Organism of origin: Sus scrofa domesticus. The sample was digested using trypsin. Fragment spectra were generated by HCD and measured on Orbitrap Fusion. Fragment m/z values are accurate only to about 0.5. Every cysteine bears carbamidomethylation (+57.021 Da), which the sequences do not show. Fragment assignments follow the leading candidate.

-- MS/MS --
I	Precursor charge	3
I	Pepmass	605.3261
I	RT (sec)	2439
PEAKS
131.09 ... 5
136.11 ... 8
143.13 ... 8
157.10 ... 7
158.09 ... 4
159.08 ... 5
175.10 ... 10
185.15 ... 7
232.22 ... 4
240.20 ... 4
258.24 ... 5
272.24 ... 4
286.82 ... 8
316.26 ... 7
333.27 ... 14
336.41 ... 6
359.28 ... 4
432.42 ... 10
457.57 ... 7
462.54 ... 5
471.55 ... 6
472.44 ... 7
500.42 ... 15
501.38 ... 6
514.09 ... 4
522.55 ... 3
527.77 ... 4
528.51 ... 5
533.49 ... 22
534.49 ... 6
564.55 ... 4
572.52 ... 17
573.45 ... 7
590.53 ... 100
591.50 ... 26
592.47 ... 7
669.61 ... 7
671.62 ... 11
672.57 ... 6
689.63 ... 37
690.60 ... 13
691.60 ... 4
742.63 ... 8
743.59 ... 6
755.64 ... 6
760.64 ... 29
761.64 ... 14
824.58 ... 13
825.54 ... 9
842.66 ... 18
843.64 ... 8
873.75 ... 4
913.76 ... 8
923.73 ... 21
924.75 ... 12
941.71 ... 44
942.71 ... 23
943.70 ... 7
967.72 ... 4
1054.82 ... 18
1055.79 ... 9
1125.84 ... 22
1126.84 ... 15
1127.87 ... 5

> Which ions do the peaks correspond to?
175.10 y1+ +R, 232.22 y2+ +G, 333.27 y3+ +T, 432.42 y4+ +V, 533.49 y5+ +T, 590.53 y6+ +G, 689.63 y7+ +V, 760.64 y8+ +A, 873.75 y9+ +L, 500.42 b5+, 755.64 b8+ +PTG, 842.66 b9+ +S, 941.71 b10+ +V, 471.55 b10++, 1054.82 b11+ +L, 1125.84 b12+ +A, 572.52 y6-H2O+, 671.62 y7-H2O+, 742.63 y8-H2O+, 824.58 b9-H2O+, 501.38 b5+ M+1, 534.49 y5+ M+1, 591.50 y6+ M+1, 690.60 y7+ M+1, 761.64 y8+ M+1, 825.54 b9-H2O+ M+1, 843.64 b9+ M+1, 942.71 b10+ M+1, 1055.79 b11+ M+1, 1126.84 b12+ M+1

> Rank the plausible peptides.
1) SAGFHPTGSVLAVGTVTGR: confident, 99%

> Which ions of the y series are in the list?
y1, y2, y3, y4, y5, y6, y7, y8 and y9.

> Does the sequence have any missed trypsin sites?
None were missed.

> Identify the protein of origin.
EMAP like 2 (EML2, A0A4X1VWI6), residues 623 to 641 (not unique: other genes encoding it, 3).